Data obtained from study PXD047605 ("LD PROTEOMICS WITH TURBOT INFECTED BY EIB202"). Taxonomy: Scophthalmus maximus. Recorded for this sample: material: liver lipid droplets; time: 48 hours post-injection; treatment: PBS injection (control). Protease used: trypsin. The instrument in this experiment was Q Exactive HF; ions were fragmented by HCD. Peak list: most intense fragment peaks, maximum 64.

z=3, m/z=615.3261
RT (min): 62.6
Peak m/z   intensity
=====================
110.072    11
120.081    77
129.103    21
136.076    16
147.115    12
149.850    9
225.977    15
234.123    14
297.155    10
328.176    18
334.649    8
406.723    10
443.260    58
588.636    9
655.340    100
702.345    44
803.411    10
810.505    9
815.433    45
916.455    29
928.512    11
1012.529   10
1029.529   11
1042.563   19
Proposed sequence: DKFPDVIINFPDPAQK
Estimated probability: 0.90
Elemental formula: C86H130N20O25; Monoisotopic mass: 1842.9516 Da; Matched intensity: 80%; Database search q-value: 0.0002; Measured neutral mass: 1842.956 Da
Peaks accounted for:
m/z 120.081: imm F
m/z 129.103: y1-18
m/z 147.115: y1
m/z 297.155: internal PAQ
m/z 328.176: y6^2+
m/z 443.260: y4
m/z 655.340: y6
m/z 702.345: b6
m/z 815.433: b7
m/z 916.455: y8
m/z 928.512: b8
m/z 1012.529: y9-17
m/z 1029.529: y9
m/z 1042.563: b9